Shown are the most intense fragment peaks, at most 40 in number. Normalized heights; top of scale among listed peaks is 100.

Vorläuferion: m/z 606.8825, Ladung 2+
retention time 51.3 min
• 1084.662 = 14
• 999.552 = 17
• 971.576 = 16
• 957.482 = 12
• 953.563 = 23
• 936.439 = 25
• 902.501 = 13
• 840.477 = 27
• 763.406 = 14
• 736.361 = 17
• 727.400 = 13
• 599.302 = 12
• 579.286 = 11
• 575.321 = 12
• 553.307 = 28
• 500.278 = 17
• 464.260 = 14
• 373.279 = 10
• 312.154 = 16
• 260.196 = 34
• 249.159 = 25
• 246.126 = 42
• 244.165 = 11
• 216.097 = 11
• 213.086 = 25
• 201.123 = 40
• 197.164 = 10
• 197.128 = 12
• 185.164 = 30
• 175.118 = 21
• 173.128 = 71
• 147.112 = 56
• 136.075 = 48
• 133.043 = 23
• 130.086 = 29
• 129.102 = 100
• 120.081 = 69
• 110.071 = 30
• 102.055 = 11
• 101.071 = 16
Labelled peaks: 147.11: y1, 260.20: y2, 373.28: y3, 971.58: y8, 1084.66: y9, 727.40: b6, 840.48: b7, 953.56: b8, 129.10: y1-H2O, 130.09: y1-NH3, 101.07: imm Q, 102.06: imm E
Leading candidate: KLQDELLILK
Probability correct: 0.99
Runners-up: nothing close
PTMs: none
Molecular formula: C56H101N13O16
Calculated monoisotopic mass: 1211.7489 Da
Precursor error: +1.3 ppm
Matched intensity: 34%
Bond coverage: 6 of 9
Order taken from the database: Q3-L6

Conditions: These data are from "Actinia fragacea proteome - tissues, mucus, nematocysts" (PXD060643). organism=Actinia fragacea. Conditions of this sample: material: nematocysts; extract: SDT buffer protein extract, trypsin digest. Digestion: trypsin. The experiment used Q Exactive HF as its mass spectrometer.